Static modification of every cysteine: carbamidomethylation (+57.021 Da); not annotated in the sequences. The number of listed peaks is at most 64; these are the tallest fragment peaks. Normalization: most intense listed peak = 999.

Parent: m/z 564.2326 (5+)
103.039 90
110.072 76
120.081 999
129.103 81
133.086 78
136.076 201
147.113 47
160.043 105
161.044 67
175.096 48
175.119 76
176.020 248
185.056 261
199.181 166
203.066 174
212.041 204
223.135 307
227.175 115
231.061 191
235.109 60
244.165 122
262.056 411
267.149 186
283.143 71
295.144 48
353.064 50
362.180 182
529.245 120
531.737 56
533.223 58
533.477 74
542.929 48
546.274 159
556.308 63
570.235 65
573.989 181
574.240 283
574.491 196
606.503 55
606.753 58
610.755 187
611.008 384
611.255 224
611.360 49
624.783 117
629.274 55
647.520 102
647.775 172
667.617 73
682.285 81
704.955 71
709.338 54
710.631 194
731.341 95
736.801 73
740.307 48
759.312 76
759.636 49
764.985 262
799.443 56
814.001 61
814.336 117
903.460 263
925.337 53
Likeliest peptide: DDFFYEDRNHDDWSHDYDNRR
Certainty: 99%
Elemental formula: C121H157N37O43; Theoretical neutral mass: 2816.1236 Da; Mass error: +1.1 ppm; Backbone bonds with an ion: 11 of 20; Protein match: RNA-binding protein 7 (RBM7, Q9Y580); Location: 233-253
Peak labels: 110.07 is imm. H; 120.08 is imm. F; 136.08 is imm. Y; 175.12 is y1; 203.07 is a2; 223.14 is y3++; 231.06 is b2; 362.18 is y5++; 531.74 is y8++; 624.78 is y9++; 629.27 is y14+++; 667.62 is y15+++; 710.63 is y16+++; 764.99 is y17+++; 814.00 is y18+++; 814.34 is y18+++ M+1

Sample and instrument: The sample was taken from Homo sapiens. The sample: strain: HEK293T; medium: DMEM with 10% fetal calf serum and 2 mM glutamine; method: Q Exactive, HCD, label-free. Digested with trypsin. The data were collected using HCD fragmentation.